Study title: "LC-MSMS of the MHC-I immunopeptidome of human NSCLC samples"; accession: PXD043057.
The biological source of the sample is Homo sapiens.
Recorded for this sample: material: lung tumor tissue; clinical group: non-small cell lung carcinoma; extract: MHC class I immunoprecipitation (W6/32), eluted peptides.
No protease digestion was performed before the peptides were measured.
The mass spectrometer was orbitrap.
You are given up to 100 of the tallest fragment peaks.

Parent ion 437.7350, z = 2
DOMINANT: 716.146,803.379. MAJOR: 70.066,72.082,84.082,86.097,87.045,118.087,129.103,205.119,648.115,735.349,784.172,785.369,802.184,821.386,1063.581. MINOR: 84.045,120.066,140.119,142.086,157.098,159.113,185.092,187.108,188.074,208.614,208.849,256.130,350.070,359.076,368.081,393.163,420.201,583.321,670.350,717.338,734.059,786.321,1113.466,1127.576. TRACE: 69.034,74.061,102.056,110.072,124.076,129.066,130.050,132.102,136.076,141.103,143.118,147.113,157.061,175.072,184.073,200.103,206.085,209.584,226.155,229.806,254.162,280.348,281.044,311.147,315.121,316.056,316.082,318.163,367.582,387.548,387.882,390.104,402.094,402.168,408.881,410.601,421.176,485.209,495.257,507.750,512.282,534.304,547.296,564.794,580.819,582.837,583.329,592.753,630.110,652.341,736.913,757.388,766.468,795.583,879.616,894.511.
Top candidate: SPKAQASSV
Estimated confidence: 0.50
Next best: IGVGGGAASSV, probability 0.40
More than one sequence is compatible with the scan.
Ions assigned for the leading candidate: 70.066 (immonium P), 205.119 (y2), 72.082 (immonium V), 118.087 (y1), 84.082 (immonium K-NH3), 583.321 (b6), 157.098 (a2), 670.350 (b7), 84.045 (immonium Q-NH3), 185.092 (b2), 187.108 (y2-H2O), 512.282 (b5), 757.388 (b8), 495.257 (b5-NH3), 652.341 (b7-H2O)